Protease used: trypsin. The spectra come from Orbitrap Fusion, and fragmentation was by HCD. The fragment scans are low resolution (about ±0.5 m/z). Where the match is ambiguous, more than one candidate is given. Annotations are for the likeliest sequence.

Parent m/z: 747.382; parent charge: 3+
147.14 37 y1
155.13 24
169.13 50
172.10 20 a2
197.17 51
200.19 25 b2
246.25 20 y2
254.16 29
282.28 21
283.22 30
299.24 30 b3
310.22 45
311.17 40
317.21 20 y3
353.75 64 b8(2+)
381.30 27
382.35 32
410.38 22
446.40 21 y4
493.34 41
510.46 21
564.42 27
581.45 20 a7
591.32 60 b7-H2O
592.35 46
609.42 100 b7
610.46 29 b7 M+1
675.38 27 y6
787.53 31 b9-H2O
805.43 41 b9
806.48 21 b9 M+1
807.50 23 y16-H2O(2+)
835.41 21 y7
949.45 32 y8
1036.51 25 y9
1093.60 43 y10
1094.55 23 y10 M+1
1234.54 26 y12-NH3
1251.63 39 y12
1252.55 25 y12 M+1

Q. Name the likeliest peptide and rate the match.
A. QAVGPGVPVLAGTGSNC(+57.02)TQEAVK
How sure: very high, 99%
Other possibilities: none close